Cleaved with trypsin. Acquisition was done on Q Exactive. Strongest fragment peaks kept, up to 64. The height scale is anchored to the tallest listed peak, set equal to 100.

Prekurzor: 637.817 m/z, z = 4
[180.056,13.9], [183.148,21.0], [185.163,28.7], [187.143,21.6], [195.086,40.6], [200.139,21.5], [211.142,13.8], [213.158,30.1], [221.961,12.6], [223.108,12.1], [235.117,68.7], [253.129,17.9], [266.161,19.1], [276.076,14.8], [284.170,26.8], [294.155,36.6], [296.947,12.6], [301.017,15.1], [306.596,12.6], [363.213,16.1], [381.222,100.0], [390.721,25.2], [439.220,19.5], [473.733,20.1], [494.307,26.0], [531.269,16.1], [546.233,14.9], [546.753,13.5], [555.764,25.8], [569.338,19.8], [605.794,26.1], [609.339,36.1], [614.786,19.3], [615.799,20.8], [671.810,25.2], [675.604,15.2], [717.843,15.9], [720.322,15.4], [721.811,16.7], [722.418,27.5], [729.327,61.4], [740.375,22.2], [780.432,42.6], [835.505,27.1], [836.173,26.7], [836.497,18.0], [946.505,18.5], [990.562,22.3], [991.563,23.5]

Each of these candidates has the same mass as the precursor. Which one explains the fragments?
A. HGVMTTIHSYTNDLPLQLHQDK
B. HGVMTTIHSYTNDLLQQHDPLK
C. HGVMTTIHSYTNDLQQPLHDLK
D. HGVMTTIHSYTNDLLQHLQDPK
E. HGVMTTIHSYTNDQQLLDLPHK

Option: E; peptide: HGVMTTIHSYTNDQQLLDLPHK. Count the b and y ions that match: 7 for A, 8 for B, 8 for C, 7 for D and 13 for E.

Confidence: secure, 99%
Ion assignments: 381.22 (y3) | 235.12 (int(PH)) | 729.33 (b13++) | 195.09 (b2) | 294.16 (b3) | 609.34 (y5) | 722.42 (y6) | 835.51 (y7) | 284.17 (y2) | 605.79 (b11-H2O++) | 494.31 (y4) | 671.81 (b12++) | 740.38 (b7) | 183.15 (int(LP-CO)) | 473.73 (b9-H2O++) | 439.22 (b8++) | 614.79 (b11++) | 266.16 (a3) | 363.21 (y3-H2O) | 720.32 (b13-H2O++) | 211.14 (int(LP))